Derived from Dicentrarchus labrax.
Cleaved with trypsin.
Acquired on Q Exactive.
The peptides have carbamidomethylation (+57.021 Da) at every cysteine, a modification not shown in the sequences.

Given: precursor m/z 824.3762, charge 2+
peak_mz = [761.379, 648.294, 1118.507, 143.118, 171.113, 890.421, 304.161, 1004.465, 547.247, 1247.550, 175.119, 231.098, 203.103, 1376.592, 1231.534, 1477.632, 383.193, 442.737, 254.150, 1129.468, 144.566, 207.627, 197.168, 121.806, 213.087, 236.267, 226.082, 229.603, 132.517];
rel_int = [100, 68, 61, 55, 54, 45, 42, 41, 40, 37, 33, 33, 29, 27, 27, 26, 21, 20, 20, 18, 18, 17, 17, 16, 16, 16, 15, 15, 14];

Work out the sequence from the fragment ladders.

Precursor at m/z 824.3762 and 2+, hence neutral mass 1646.738 Da.

y series | from C-terminus | start H2O + H+ (19.018):
y1 175.119: +156.101 = R
y2 304.161: +129.042 = E
y4 547.247: +243.086 = possibly D + Q, or E + N, or G + W (order not shown)
y5 648.294: +101.047 = T
y6 761.379: +113.085 = L/I
y7 890.421: +129.042 = E
y8 1004.465: +114.044 = N
y9 1118.507: +114.042 = N
y10 1247.550: +129.043 = E
y11 1376.592: +129.042 = E
y12 1477.632: +101.040 = T
Last y ion to whole peptide (MH+): 170.11 = possibly A + V, or G + L/I (order not shown)

Sequence with mass gaps: <gap 170.11>TEENNELT<gap 243.086>ER. I and L are not distinguished.

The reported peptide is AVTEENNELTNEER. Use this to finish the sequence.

AV weighs 170.106, for the gap of 170.11.
NE weighs 243.086, for the gap of 243.086.
Total: 1646.738 Da calculated, 1646.738 Da from the precursor.

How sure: firm, 99%
Annotated peaks:
mz,ion
143.118,a2
171.113,b2
175.119,y1
203.103,int TE-CO
213.087,int TE-H2O
231.098,int TE
254.150,b3-H2O
304.161,y2
383.193,b4-H2O
547.247,y4
648.294,y5
761.379,y6
890.421,y7
1004.465,y8
1118.507,y9
1247.550,y10
1376.592,y11
1477.632,y12